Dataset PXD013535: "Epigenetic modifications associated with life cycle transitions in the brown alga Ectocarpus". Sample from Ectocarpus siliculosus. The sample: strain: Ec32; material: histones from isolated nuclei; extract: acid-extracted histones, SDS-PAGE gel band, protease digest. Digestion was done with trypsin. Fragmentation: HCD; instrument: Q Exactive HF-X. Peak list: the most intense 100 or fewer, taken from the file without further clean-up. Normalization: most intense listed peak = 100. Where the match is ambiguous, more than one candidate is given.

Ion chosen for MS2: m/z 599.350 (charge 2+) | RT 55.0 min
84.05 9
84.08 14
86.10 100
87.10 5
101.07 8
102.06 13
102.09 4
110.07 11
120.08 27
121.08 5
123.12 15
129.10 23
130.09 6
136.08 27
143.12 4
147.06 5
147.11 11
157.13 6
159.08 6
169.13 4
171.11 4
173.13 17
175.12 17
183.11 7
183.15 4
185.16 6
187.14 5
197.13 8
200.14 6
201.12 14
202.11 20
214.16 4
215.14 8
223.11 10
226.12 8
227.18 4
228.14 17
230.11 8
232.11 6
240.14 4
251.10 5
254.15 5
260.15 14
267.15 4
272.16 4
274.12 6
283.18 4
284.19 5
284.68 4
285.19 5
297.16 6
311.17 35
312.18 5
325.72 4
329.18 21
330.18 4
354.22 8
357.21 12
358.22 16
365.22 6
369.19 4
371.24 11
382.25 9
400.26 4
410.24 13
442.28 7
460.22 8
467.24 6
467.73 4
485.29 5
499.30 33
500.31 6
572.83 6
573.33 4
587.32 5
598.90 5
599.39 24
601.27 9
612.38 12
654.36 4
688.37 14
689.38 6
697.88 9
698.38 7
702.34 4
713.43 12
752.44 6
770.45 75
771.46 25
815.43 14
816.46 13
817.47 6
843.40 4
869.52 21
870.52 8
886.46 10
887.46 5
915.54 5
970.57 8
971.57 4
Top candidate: GGLTVGTIGAPVR
Confidence: very strong, 99%
Elemental formula: C52H92N16O16
Matched intensity: 51%
Cleavages seen: 9 of 12
Assignments:
- 86.10: immonium L/I
- 770.45: y8
- 311.17: b4-H2O
- 499.30: y5
- 771.46: y8 isotope
- 869.52: y9
- 329.18: b4
- 173.13: internal-TV-CO
- 175.12: y1
- 228.14: b3
- 201.12: internal-TV
- 410.24: b5-H2O
- 713.43: y7
- 612.38: y6
- 371.24: y3
- 215.14: internal-LT
- 226.12: internal-GAP
- 354.22: y3-NH3
- 197.13: internal-PV
- 970.57: y10
- 870.52: y9 isotope
- 183.11: internal-TV-H2O
- 442.28: y4
- 159.08: internal-GT
- 500.31: y5 isotope
- 752.44: y8-H2O
- 200.14: a3
- 312.18: b4-H2O isotope
- 187.14: internal-LT-CO
- 87.10: immonium L/I isotope
- 254.15: internal-GLT-H2O
- 171.11: internal-GL
- 971.57: y10 isotope
- 272.16: internal-GLT
- 330.18: b4 isotope
- 143.12: internal-GL-CO
- 169.13: internal-PV-CO